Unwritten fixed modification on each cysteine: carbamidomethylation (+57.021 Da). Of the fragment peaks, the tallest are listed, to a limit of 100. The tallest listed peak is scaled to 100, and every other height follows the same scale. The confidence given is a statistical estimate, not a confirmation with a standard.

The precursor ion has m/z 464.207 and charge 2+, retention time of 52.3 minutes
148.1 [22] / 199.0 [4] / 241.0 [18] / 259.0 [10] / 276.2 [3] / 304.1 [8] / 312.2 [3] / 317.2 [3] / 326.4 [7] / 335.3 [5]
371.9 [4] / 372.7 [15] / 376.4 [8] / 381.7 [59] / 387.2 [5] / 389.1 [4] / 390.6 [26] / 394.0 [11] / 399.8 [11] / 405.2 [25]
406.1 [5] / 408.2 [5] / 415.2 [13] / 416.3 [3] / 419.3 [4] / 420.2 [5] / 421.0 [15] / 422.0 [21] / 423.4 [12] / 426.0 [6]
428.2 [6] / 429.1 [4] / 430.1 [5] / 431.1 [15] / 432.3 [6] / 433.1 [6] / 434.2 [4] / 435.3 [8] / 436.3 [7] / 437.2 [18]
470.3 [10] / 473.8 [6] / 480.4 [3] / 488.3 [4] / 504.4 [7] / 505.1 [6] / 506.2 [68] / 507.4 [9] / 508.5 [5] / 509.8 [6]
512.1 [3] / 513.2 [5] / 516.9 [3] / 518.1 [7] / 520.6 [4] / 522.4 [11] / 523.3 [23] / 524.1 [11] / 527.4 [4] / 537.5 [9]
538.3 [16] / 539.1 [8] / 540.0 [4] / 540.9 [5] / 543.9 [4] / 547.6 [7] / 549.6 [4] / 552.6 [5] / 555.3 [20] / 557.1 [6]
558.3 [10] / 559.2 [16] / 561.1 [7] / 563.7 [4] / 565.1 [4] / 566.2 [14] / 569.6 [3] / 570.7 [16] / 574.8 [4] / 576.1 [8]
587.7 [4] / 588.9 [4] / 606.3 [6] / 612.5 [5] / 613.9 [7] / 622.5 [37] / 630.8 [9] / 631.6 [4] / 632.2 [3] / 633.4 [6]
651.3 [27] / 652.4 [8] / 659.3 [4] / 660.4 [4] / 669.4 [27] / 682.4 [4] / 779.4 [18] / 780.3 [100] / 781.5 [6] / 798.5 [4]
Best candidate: [Acetyl]-SEYTTRE
How sure: 99%
Other candidates: none in contention
Mods: acetylation on the N-terminus; Formula: C38H58N10O17; Monoisotopic mass: 926.3981 Da; Share of listed intensity explained: 40%; Observed mass: 926.399 Da; Stretches of unproven order: none
Annotated peaks: 148.1 (y(1)) | 304.1 (y(2)) | 405.2 (y(3)) | 506.2 (y(4)) | 669.4 (y(5)) | 399.8 (y(6)²⁺) | 259.0 (b(2)) | 422.0 (b(3)) | 523.3 (b(4)) | 780.3 (b(6)) | 387.2 (y(3)-H2O) | 488.3 (y(4)-H2O) | 651.3 (y(5)-H2O) | 606.3 (b(5)-H2O) | 381.7 (b(6)-H2O²⁺) | 406.1 (y(3)+i) | 652.4 (y(5)-H2O+i) | 781.5 (b(6)+i)

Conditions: The origin of the sample is Schizosaccharomyces pombe OY26. Sample details: strain: oy26; material: whole cell lysate; extract: in-gel digest with GluC. Enzymatic digestion was performed using Glu-C. Setup: LTQ Orbitrap Elite, CID. Fragment m/z values are accurate only to about 0.5.